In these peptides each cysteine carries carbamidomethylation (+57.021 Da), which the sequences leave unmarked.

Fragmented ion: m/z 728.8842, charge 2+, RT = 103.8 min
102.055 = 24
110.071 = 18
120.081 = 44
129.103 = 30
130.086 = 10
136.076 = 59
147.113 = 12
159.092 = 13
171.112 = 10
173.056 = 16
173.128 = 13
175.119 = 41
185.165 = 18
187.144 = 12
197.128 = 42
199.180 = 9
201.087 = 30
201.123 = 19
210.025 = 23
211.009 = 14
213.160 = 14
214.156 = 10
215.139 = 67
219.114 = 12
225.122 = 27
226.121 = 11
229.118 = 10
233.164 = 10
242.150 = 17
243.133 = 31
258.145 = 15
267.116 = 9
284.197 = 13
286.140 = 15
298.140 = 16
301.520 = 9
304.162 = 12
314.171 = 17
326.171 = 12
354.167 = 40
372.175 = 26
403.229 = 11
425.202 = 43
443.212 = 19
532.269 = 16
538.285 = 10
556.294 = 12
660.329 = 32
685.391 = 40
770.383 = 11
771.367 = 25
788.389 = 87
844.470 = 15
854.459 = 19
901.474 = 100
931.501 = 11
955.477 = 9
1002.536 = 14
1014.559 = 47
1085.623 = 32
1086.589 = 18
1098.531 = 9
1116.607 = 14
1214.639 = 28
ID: ELEALIQQEVER
Certainty: very high, 99%
Mods: none; Formula: C62H105N17O23; Mass error: -2.1 ppm; Intensity explained: 55%; Bond coverage: 10 of 11; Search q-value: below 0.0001; Protein: Cilia- and flagella-associated protein 53 (DPMN_107686, A0A9D4K7H8); Location: 359-370; Stretches of unproven order: E1-L2
Fragment annotation:
102.055 = 24 "a1"
110.071 = 18 "n/a"
120.081 = 44 "n/a"
129.103 = 30 "n/a"
130.086 = 10 "n/a"
136.076 = 59 "n/a"
147.113 = 12 "n/a"
159.092 = 13 "n/a"
171.112 = 10 "n/a"
173.056 = 16 "n/a"
173.128 = 13 "n/a"
175.119 = 41 "y1"
185.165 = 18 "n/a"
187.144 = 12 "n/a"
197.128 = 42 "n/a"
199.180 = 9 "n/a"
201.087 = 30 "internal-EA"
201.123 = 19 "internal-EV-CO"
210.025 = 23 "n/a"
211.009 = 14 "n/a"
213.160 = 14 "n/a"
214.156 = 10 "internal-IQ-CO"
215.139 = 67 "a2"
219.114 = 12 "n/a"
225.122 = 27 "b2-H2O"
226.121 = 11 "n/a"
229.118 = 10 "internal-EV"
233.164 = 10 "n/a"
242.150 = 17 "internal-IQ"
243.133 = 31 "b2"
258.145 = 15 "n/a"
267.116 = 9 "n/a"
284.197 = 13 "n/a"
286.140 = 15 "n/a"
298.140 = 16 "n/a"
301.520 = 9 "n/a"
304.162 = 12 "y2"
314.171 = 17 "internal-LEA"
326.171 = 12 "n/a"
354.167 = 40 "b3-H2O"
372.175 = 26 "b3"
403.229 = 11 "y3"
425.202 = 43 "b4-H2O"
443.212 = 19 "b4"
532.269 = 16 "y4"
538.285 = 10 "b5-H2O"
556.294 = 12 "b5"
660.329 = 32 "y5"
685.391 = 40 "n/a"
770.383 = 11 "y6-H2O"
771.367 = 25 "y6-NH3"
788.389 = 87 "y6"
844.470 = 15 "n/a"
854.459 = 19 "n/a"
901.474 = 100 "y7"
931.501 = 11 "n/a"
955.477 = 9 "n/a"
1002.536 = 14 "n/a"
1014.559 = 47 "y8"
1085.623 = 32 "n/a"
1086.589 = 18 "n/a"
1098.531 = 9 "n/a"
1116.607 = 14 "n/a"
1214.639 = 28 "y10"

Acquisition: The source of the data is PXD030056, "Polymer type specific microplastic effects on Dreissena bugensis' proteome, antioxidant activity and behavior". The analysed material came from Dreissena rostriformis bugensis. Experimental condition: material: digestive gland. Protein digestion was performed with trypsin. The mass spectrometer used for acquisition was Q Exactive HF-X.